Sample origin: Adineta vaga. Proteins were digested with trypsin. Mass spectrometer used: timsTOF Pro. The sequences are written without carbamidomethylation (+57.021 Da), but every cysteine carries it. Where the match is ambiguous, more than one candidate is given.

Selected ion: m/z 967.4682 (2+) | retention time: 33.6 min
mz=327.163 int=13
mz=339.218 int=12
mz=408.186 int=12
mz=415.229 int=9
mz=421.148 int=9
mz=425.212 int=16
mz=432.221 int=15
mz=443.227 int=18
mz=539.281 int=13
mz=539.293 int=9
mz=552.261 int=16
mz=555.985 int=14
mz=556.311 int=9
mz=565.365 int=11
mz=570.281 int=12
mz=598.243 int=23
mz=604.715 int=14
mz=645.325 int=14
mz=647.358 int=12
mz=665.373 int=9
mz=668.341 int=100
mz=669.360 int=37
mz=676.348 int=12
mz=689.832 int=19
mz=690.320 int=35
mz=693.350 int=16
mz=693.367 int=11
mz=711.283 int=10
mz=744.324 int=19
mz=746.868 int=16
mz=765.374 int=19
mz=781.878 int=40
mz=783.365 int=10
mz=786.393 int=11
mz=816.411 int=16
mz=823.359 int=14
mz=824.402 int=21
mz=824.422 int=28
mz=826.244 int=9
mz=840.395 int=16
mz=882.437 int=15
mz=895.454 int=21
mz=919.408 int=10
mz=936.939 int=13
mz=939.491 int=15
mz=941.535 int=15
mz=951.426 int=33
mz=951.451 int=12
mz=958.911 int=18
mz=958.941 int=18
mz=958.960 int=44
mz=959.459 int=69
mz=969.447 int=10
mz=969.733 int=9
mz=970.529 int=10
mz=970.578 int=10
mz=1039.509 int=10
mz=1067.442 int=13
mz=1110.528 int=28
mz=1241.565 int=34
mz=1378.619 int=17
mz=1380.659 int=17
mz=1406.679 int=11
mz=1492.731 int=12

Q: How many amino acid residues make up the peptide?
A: It has 19 residues.

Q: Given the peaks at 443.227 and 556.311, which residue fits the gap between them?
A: The match is leucine or isoleucine (L/I): gap 113.084, residue mass 113.084.

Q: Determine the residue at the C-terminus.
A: R = arginine.

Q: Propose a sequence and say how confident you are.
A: NGLSALHMAAQGDHVDAAR 99%

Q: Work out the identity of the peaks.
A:
432.221,y4+
668.341,y6+
783.365,y7+
840.395,y8+
1039.509,y10+
1110.528,y11+
1241.565,y12+
1378.619,y13+
781.878,y15++
443.227,b5+
556.311,b6+
693.367,b7+
824.402,b8+
895.454,b9+
765.374,y7-H2O+
823.359,y8-NH3+
951.426,y9-NH3+
425.212,b5-H2O+
539.281,b6-NH3+
676.348,b7-NH3+
415.229,a5+
665.373,a7+
958.960,precursor-NH3++
959.459,precursor-NH3++ isotope

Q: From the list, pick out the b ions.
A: b5, b6, b7, b8 and b9.